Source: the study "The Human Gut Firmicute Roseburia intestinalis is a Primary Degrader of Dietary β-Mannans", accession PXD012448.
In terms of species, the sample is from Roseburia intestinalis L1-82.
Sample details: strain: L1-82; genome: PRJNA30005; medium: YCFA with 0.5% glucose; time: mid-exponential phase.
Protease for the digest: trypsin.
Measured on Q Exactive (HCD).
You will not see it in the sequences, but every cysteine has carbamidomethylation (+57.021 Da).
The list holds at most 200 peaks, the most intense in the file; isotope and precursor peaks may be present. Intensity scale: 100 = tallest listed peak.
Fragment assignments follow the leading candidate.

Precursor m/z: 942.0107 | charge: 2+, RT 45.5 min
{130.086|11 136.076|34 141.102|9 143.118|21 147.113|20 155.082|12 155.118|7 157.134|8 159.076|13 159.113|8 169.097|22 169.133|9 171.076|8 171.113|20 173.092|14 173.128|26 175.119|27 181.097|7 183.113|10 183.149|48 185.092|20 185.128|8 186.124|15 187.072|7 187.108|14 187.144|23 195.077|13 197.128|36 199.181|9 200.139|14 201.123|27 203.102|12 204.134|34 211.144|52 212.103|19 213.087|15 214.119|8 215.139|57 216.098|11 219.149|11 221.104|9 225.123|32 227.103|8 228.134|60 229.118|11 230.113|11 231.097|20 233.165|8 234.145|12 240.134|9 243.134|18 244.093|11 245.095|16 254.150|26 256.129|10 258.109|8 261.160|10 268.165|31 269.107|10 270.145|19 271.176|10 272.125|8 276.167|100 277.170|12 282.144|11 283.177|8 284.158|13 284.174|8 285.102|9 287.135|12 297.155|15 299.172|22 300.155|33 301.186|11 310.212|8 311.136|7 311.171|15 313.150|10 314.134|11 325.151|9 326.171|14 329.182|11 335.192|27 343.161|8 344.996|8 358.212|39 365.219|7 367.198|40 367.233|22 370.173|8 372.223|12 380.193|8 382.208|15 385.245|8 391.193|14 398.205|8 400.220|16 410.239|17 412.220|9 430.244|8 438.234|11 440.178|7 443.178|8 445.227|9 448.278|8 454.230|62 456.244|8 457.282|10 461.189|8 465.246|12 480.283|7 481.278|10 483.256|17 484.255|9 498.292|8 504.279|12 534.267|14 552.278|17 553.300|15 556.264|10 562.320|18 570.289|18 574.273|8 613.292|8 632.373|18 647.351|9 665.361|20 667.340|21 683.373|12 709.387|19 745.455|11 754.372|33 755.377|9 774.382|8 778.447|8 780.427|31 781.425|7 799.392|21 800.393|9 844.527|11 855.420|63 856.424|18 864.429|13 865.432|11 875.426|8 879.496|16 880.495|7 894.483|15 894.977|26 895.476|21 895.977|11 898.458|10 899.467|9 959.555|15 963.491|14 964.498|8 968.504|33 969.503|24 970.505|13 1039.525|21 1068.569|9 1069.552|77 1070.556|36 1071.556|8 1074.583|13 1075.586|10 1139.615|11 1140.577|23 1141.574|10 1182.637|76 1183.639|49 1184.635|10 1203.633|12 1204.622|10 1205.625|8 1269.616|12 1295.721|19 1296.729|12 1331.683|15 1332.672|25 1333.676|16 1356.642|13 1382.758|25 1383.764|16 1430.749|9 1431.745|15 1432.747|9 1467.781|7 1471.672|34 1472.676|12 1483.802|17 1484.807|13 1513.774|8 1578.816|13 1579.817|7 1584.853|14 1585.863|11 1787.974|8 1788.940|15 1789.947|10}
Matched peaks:
- y10, 1069.552
- y11, 1182.637
- y8, 855.420
- y4, 454.230
- b3, 228.134
- y11 13C, 1183.639
- y3, 367.198
- y10 13C, 1070.556
- y2, 204.134
- Y immonium, 136.076
- y7, 754.372
- y9, 968.504
- y13, 1382.758
- y9 13C, 969.503
- b4, 299.172
- y6, 667.340
- y1, 147.113
- y12, 1295.721
- b7-H2O, 570.289
- y8 13C, 856.424
- b6-H2O, 483.256
- y14, 1483.802
- b5, 400.220
- y13 13C, 1383.764
- b5-H2O, 382.208
- y5, 553.300
- y2-H2O, 186.124
- y2-NH3, 187.108
- y15, 1584.853
- a3, 200.139
- y9 13C2, 970.505
- y14 13C, 1484.807
- y12 13C, 1296.729
- a5, 372.223
- b8-H2O, 683.373
- y1-NH3, 130.086
- y15 13C, 1585.863
- a4, 271.176
- y11 13C2, 1184.635
- y7 13C, 755.377
- b6-H2O 13C, 484.255
- y10 13C2, 1071.556
Interpretation: GGIATTSILTITSNVSYGK
Est. probability: 0.99
Other candidates: none
Intensity explained: 31% | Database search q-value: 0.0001 | Source protein: Formate acetyltransferase (pflB, C7G8N9) | Residues: 605-623 | Organism: Roseburia intestinalis | Residues whose order the peaks leave open: G1-I3